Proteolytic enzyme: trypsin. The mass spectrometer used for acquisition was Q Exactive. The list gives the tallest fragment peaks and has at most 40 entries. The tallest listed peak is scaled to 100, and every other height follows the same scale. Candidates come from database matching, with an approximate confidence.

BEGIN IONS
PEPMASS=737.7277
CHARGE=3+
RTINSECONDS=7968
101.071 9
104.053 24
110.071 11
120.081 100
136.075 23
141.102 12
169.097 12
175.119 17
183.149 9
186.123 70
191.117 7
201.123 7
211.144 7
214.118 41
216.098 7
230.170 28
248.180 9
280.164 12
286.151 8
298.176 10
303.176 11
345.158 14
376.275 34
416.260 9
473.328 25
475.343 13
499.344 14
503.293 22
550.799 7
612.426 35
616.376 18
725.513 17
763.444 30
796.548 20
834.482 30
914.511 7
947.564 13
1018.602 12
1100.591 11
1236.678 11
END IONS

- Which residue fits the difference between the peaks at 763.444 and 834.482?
  It works out to 71.038, which fits alanine (A) (residue mass 71.037).

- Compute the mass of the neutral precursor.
  It is 2210.161 Da, since (m/z − 1.00728) × 3 gives that value.

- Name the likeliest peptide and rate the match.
  NVMFSPLSVSMALAFLSLGAR, 99%

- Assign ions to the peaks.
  [(104.05, "imm. M"), (120.08, "imm. F"), (175.12, "y1"), (183.15, "int. PL-CO"), (186.12, "a2"), (201.12, "int. LS"), (211.14, "int. PL"), (214.12, "b2"), (280.16, "int. SPL-H2O"), (286.15, "y3-NH3"), (298.18, "int. SPL"), (303.18, "y3"), (345.16, "b3"), (416.26, "y4"), (503.29, "y5"), (616.38, "y6"), (763.44, "y7"), (834.48, "y8"), (947.56, "y9"), (1018.60, "y10"), (1236.68, "y12")]

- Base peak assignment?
  That peak, m/z 120.081, is imm. F: the immonium ion of phenylalanine.

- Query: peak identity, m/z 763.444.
  That's y7 at m/z 763.444, in other words the last 7 residues (FLSLGAR), charge 1+.

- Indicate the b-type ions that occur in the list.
  b2 and b3.